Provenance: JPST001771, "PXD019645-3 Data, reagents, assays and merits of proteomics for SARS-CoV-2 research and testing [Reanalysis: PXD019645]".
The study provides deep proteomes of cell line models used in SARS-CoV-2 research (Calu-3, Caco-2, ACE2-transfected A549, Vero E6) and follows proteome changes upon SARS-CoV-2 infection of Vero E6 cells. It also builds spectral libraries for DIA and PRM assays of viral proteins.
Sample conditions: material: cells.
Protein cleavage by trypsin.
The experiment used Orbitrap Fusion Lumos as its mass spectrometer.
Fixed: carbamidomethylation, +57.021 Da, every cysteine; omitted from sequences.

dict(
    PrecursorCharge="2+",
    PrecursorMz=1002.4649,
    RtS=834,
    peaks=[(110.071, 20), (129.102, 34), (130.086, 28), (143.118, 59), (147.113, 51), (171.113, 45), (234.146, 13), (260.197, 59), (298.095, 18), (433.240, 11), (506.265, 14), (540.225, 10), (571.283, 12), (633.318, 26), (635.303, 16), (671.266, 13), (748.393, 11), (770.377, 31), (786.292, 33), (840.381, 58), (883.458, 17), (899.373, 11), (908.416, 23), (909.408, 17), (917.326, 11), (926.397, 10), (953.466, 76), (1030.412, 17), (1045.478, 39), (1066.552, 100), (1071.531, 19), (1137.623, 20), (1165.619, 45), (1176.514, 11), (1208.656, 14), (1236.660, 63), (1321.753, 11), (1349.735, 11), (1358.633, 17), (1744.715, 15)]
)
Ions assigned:
ion	m/z
y1 +K	147.113
y2 +I	260.197
y4 +MD	506.265
y5 +E	635.303
y6 +L	748.393
y7 +C	908.416
y8 +H	1045.478
y9 +M	1176.514
b2 +AV	171.113
b15	1744.715
y1-H2O	129.102
y1-NH3	130.086
a2	143.118
internal HCLE	540.225
H immonium	110.071
Ranking:
1. AVLDNSDLMHCLEMDIK (secure)
Molecular formula: C83H138N22O29S3 | Calculated mass: 2002.9162 Da | Precursor error: -0.5 ppm | Precursor neutral mass: 2002.915 Da | Order not fixed by the main ion series: A1-V2, L3-L8, M14-D15
Likely co-fragmented peptide: DADLRPGDIIVAINGESAEGMLHAEAQSK, 3+, precursor 1003.16. Ions: y2 234.146, y4 433.240, b5 571.283, y6 633.318, y7 770.377, b8 840.381, y8 883.458, b9 953.466, b10 1066.552, y10 1071.531, b11 1165.619, b12 1236.660, b13 1349.735, y13 1358.633